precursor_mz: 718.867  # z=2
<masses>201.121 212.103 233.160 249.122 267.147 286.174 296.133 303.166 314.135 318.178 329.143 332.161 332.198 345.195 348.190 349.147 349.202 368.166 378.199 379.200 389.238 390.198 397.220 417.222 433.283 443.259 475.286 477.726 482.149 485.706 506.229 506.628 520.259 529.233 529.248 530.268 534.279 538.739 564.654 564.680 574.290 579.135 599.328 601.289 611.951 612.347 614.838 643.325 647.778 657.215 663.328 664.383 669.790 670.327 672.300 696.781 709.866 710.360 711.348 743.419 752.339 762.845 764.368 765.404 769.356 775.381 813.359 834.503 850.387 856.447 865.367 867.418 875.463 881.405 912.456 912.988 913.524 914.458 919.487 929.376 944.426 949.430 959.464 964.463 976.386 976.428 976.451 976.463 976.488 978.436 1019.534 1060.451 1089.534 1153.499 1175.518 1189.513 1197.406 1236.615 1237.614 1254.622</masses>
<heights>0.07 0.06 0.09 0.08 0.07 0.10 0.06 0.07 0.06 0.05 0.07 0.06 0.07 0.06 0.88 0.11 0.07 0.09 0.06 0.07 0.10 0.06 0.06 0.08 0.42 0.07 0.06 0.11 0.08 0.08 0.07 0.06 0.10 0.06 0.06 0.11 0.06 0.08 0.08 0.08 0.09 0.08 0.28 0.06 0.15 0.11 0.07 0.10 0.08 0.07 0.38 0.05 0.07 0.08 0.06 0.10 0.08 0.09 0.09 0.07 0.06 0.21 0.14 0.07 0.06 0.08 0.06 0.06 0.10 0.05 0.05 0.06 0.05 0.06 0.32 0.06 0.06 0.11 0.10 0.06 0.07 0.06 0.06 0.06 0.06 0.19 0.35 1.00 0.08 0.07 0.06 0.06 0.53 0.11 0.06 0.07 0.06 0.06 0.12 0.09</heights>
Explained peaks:
201.12,b2+
314.14,internal PDT
348.19,b3+
443.26,b4-H2O+
599.33,y5-CH4SO+
663.33,y5+
709.87,precursor-H2O++
710.36,precursor-NH3++
764.37,y6+
912.46,y8-CH4SO+
976.45,y8+
1089.53,y9+
1236.62,y10+
Suggested sequence: TVFLPDTPFPM(ox)R - 0.60
Observed mass: 1435.719 Da

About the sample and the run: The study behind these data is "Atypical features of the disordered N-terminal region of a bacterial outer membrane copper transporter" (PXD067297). Sample species: Caulobacter vibrioides NA1000. Conditions of this sample: strain: NA1000; medium: PYE. The protease here was trypsin. The peptides were measured on timsTOF Pro.